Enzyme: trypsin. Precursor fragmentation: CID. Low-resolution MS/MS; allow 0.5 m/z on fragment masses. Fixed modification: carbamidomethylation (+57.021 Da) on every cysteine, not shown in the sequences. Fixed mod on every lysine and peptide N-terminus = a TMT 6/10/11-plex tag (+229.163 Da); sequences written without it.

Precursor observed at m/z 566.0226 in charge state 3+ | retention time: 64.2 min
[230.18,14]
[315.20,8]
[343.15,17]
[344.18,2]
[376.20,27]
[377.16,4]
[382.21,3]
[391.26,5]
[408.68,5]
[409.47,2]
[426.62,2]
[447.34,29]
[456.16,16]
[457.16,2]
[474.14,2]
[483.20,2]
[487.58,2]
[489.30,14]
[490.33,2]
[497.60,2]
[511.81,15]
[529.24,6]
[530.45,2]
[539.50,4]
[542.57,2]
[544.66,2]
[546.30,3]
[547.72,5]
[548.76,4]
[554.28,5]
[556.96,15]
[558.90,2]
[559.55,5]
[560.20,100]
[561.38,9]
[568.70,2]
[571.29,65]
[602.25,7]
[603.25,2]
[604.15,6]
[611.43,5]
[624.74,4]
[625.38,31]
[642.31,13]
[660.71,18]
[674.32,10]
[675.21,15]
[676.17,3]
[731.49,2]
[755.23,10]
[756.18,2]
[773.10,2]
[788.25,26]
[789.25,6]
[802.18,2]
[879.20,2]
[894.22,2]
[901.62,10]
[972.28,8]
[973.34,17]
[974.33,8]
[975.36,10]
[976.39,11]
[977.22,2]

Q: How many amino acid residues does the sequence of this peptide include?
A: Peptide length = 11 residues.

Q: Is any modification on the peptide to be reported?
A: No, nothing to report.

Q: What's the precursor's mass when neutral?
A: It comes to 1695.046 Da, via (m/z − 1.00728) × 3.

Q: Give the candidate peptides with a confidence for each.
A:
1. SIHTLLQNLAK | highly likely

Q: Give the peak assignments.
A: 376.20: y1, 447.34: y2, 674.32: y4, 391.26: b5²⁺, 511.81: b7²⁺, 568.70: b8²⁺, 625.38: b9²⁺, 660.71: b10²⁺, 377.16: y1 M+1

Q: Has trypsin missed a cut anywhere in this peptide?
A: No missed sites.

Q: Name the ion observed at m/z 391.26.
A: The identity of the m/z 391.26 peak is b5²⁺: the first 5 residues (SIHTL), charge 2+.

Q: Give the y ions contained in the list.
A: y1, y2 and y4.